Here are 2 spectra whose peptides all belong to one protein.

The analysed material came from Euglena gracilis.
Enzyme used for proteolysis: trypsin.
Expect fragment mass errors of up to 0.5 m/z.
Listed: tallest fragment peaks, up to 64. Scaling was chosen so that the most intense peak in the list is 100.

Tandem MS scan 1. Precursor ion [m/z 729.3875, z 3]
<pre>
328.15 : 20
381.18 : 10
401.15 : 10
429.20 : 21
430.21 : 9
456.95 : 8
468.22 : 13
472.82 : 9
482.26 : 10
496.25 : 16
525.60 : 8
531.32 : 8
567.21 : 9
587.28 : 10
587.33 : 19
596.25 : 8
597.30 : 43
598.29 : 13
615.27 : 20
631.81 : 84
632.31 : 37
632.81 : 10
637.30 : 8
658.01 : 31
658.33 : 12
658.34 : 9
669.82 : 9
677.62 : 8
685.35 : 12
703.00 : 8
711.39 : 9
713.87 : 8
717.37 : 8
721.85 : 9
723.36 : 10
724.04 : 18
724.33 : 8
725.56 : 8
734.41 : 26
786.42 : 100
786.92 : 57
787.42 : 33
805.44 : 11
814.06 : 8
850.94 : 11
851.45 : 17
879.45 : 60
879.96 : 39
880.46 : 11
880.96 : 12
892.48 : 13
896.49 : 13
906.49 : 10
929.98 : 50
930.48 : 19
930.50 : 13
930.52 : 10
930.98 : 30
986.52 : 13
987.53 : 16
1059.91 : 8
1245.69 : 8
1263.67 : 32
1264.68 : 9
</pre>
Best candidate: DVLTGEPLVPWSSAFGLK(+114.04)R
Est. probability: 99%
Ion assignments:
587.33: y4
734.41: y5
805.44: y6
892.48: y7
631.81: y10²⁺
786.42: y13²⁺
851.45: y14²⁺
879.45: y15²⁺
929.98: y16²⁺
986.52: y17²⁺
658.01: y17³⁺
328.15: b3
429.20: b4
615.27: b6
717.37: y5-NH3
468.22: b5-H2O
597.30: b6-H2O
906.49: b9-H2O
596.25: b11-NH3²⁺
723.36: parent-H2O³⁺
598.29: b6-H2O M+1

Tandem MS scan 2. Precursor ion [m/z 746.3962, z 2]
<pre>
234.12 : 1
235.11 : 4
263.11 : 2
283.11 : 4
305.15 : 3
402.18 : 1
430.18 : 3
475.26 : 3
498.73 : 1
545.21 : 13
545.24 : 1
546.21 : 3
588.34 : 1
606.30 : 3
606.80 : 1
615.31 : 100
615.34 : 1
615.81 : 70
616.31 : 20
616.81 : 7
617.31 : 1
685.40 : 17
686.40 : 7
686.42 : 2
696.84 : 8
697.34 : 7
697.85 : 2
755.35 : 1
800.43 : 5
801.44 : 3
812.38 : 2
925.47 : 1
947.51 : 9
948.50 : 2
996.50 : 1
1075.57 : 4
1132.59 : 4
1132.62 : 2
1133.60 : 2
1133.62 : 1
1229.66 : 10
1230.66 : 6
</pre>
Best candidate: VYPGGAFDPLGLASK
Est. probability: 99%
Ion assignments:
234.12: y2
305.15: y3
475.26: y5
588.34: y6
685.40: y7
800.43: y8
947.51: y9
1075.57: y11
1132.59: y12
1229.66: y13
615.31: y13²⁺
696.84: y14²⁺
263.11: b2
545.21: b6
606.30: y13-H2O²⁺
235.11: a2
686.40: y7 M+1
801.44: y8 M+1
948.50: y9 M+1

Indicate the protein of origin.
Chloroplast light-harvesting protein CP29 Lhcb4 (A4QPH7).

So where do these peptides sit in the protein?
DVLTGEPLVPWSSAFGLKR (100-118), VYPGGAFDPLGLASK (199-213).

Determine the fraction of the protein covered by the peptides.
Of 263 residues, they cover 34 (13%).